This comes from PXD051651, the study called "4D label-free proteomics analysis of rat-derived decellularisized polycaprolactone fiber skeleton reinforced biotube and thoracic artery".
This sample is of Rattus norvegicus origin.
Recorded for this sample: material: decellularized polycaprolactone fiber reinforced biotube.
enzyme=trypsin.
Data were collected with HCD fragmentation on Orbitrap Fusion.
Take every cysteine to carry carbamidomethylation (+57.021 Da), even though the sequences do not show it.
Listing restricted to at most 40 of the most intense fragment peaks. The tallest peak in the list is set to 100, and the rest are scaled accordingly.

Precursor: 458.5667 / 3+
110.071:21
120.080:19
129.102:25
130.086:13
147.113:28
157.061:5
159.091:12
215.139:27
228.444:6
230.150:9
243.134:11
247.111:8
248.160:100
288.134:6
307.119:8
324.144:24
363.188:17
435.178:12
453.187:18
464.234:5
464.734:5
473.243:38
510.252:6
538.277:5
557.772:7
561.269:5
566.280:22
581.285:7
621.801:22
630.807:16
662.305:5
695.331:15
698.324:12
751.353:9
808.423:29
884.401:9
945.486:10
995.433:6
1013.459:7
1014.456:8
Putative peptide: IEWHLNAFN(deam)TK - high, 99%
PTMs: deamidation on N9
Monoisotopic mass: 1372.6776 Da
Precursor error: +0.5 ppm
Share of listed intensity explained: 85%
Precursor neutral mass: 1372.678 Da
Order not shown by the fragments: none
Peak assignments: 110.071 [immonium H] | 120.080 [immonium F] | 129.102 [y(1)-H2O] | 130.086 [y(1)-NH3] | 147.113 [y(1)] | 159.091 [immonium W] | 215.139 [a(2)] | 230.150 [y(2)-H2O] | 243.134 [b(2)] | 248.160 [y(2)] | 324.144 [int. WH] | 363.188 [y(3)] | 435.178 [int. EWH-H2O] | 453.187 [int. EWH] | 464.234 [y(8)-H2O(2+)] | 464.734 [y(8)-NH3(2+)] | 473.243 [y(8)(2+)] | 510.252 [y(4)] | 538.277 [a(4)] | 557.772 [y(9)-NH3(2+)] | 566.280 [b(4)] | 581.285 [y(5)] | 621.801 [y(10)-H2O(2+)] | 630.807 [y(10)(2+)] | 695.331 [y(6)] | 808.423 [y(7)] | 945.486 [y(8)]